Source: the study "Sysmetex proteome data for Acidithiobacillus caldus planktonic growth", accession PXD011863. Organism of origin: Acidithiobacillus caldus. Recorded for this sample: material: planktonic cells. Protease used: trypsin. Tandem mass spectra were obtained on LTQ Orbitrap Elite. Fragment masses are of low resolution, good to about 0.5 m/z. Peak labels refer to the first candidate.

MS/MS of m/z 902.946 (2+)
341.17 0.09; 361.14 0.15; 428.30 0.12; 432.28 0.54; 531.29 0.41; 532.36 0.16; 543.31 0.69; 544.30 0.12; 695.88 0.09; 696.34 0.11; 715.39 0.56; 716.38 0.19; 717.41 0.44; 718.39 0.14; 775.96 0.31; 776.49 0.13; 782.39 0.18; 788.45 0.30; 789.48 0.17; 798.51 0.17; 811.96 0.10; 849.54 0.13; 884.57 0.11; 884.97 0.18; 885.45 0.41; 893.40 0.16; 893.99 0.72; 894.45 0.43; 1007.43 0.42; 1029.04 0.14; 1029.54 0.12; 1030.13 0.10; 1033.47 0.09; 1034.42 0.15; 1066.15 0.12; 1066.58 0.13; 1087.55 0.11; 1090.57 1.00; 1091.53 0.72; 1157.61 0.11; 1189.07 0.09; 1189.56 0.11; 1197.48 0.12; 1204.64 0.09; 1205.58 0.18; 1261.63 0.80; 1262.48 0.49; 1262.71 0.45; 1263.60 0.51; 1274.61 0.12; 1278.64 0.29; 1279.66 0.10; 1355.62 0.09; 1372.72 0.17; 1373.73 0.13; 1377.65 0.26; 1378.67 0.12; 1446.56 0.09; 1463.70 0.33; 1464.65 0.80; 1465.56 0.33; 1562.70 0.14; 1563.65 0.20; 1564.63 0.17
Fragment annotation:
m/z 1090.57: y9
m/z 1464.65: y13
m/z 893.99: p-H2O++
m/z 1091.53: y9 13C
m/z 543.31: b5
m/z 715.39: b7
m/z 432.28: y3
m/z 717.41: y5
m/z 885.45: b9-H2O or y7-NH3
m/z 531.29: y4
m/z 1465.56: y13 13C
m/z 788.45: y6
m/z 1377.65: y12
m/z 1563.65: y14
m/z 716.38: b7 13C
m/z 782.39: y14++
m/z 1205.58: y10
m/z 789.48: y6 13C
m/z 1564.63: y14 13C
m/z 532.36: y4 13C
m/z 361.14: y2
m/z 718.39: y5 13C
m/z 544.30: b5 13C
m/z 1274.61: b12
m/z 428.30: b4
m/z 1378.67: y12 13C
m/z 884.57: y7-H2O
m/z 1033.47: y8
m/z 1355.62: b13-H2O
m/z 341.17: b3
Assignment: KIVSDGN(+0.98)GMNAWVAWR
ID confidence: 0.95
Next best: n/a
Modifications: deamidation on N7
Monoisotopic mass: 1803.8726 Da
Matched intensity: 57%
Order taken from the database: K1-I2, M9-N10, W15-R16